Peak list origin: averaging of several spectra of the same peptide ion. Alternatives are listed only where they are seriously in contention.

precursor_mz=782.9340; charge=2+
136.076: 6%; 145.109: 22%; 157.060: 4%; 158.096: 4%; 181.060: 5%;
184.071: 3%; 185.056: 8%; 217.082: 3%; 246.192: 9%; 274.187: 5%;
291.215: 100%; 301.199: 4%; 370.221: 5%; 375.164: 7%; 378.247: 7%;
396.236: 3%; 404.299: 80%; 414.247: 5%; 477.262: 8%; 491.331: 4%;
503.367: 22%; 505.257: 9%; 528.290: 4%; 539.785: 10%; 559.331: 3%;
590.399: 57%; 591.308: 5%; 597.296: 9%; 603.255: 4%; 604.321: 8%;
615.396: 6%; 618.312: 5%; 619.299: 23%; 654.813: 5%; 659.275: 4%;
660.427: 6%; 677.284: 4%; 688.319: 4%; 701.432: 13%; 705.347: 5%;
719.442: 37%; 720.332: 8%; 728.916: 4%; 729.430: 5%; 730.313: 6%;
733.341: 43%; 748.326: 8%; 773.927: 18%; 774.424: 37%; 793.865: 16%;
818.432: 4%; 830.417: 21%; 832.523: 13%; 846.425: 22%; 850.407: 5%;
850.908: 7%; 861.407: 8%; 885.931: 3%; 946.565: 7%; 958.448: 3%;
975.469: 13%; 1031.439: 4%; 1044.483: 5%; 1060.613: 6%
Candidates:
1) [iTRAQ4plex]-VTC[Carbamidomethyl]NNIESVIK[iTRAQ4plex]	very strong, 99%
PTMs: an iTRAQ 4-plex tag on the N-terminus, carbamidomethylation on C3 and an iTRAQ 4-plex tag on K11 | Elemental formula: C61[13C]6H117N17[15N]2O21S | Order not fixed by the main ion series: V1-C3
Ion assignments:
136.076: 6% (unassigned); 145.109: 22% (tag ion); 157.060: 4% (unassigned); 158.096: 4% (unassigned); 181.060: 5% (unassigned);
184.071: 3% (unassigned); 185.056: 8% (unassigned); 217.082: 3% (ES internal); 246.192: 9% (unassigned); 274.187: 5% (y1-17);
291.215: 100% (y1); 301.199: 4% (unassigned); 370.221: 5% (unassigned); 375.164: 7% (unassigned); 378.247: 7% (unassigned);
396.236: 3% (unassigned); 404.299: 80% (y2); 414.247: 5% (unassigned); 477.262: 8% (a3); 491.331: 4% (unassigned);
503.367: 22% (y3); 505.257: 9% (b3); 528.290: 4% (unassigned); 539.785: 10% (unassigned); 559.331: 3% (unassigned);
590.399: 57% (y4); 591.308: 5% (a4); 597.296: 9% (unassigned); 603.255: 4% (unassigned); 604.321: 8% (unassigned);
615.396: 6% (unassigned); 618.312: 5% (unassigned); 619.299: 23% (b4); 654.813: 5% (unassigned); 659.275: 4% (unassigned);
660.427: 6% (unassigned); 677.284: 4% (unassigned); 688.319: 4% (unassigned); 701.432: 13% (y5-18); 705.347: 5% (a5);
719.442: 37% (y5); 720.332: 8% (unassigned); 728.916: 4% (unassigned); 729.430: 5% (unassigned); 730.313: 6% (unassigned);
733.341: 43% (b5); 748.326: 8% (unassigned); 773.927: 18% (precursor-18^2); 774.424: 37% (precursor-17^2); 793.865: 16% (unassigned);
818.432: 4% (a6); 830.417: 21% (unassigned); 832.523: 13% (y6); 846.425: 22% (b6); 850.407: 5% (unassigned);
850.908: 7% (unassigned); 861.407: 8% (unassigned); 885.931: 3% (unassigned); 946.565: 7% (y7); 958.448: 3% (b7-17);
975.469: 13% (b7); 1031.439: 4% (unassigned); 1044.483: 5% (b8-18); 1060.613: 6% (y8)

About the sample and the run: Species sampled: Plasmodium falciparum. For these spectra the fragmentation method was HCD.